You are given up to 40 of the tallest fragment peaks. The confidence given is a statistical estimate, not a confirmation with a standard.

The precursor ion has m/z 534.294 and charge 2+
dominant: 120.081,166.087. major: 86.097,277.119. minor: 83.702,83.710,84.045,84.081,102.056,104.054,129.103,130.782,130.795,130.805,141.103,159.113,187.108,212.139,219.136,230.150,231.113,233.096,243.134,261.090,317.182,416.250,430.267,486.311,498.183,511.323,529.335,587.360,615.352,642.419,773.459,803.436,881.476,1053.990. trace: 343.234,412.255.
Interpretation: VSTKILMEF
Conf.: 99%
Modified residues: none | Calculated monoisotopic mass: 1066.5733 Da | Bonds covered: 6 of 8 | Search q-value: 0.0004 | Protein: Structural maintenance of chromosomes protein 3 (SMC3, Q9UQE7) | Protein positions: 568-576 | Measured neutral mass: 1066.573 Da | Stretches of unproven order: V1-S2, T3-K4
Peak labels:
166.087  y1
881.476  y7
187.108  b2
416.250  b4
529.335  b5
642.419  b6
773.459  b7
277.119  y2-H2O
511.323  b5-H2O
159.113  a2
212.139  TK-H2O internal
230.150  TK internal
233.096  ME-CO internal
261.090  ME internal
317.182  STK internal
343.234  TKI internal
430.267  STKI internal
486.311  KILM internal
84.045  imm. E-H2O
84.081  imm. K-NH3
86.097  imm. L/I
102.056  imm. E
104.054  imm. M
120.081  imm. F

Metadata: Material from Homo sapiens was analysed. The sample: material: leukemic blasts; clinical group: acute myeloid leukemia; extract: MHC class I peptides. Digestion enzyme: none used. Analysis was carried out on Q Exactive HF.